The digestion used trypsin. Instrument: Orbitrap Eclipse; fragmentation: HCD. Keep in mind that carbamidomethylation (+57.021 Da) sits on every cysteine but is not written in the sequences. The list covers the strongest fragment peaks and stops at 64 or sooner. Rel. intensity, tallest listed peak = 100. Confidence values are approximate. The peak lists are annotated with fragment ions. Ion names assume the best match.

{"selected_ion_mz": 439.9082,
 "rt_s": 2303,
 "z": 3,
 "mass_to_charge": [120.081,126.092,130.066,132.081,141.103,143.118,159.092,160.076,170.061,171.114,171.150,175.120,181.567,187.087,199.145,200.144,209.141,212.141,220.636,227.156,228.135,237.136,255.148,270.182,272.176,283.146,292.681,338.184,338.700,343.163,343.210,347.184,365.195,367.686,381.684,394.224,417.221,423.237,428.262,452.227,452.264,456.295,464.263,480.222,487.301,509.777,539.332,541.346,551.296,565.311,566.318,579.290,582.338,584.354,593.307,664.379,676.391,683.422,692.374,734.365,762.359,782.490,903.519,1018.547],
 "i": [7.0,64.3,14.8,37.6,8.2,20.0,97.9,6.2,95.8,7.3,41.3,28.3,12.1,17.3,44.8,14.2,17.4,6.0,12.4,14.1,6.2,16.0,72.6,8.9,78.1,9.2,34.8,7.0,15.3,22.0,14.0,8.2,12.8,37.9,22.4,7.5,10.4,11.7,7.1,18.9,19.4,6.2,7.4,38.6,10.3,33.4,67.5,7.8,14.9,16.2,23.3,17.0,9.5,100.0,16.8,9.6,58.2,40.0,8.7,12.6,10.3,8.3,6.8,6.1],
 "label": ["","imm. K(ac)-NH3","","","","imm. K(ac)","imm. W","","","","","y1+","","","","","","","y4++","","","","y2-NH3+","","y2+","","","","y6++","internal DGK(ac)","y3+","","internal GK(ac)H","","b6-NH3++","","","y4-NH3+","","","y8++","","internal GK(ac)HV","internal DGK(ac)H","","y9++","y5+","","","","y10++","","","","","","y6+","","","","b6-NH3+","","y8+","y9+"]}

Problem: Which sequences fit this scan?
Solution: WIDGK(ac)HVPAPR (prob. 99%)

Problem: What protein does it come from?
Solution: ATP-dependent RNA helicase DED1 (DED1, P06634), residues 88 to 98.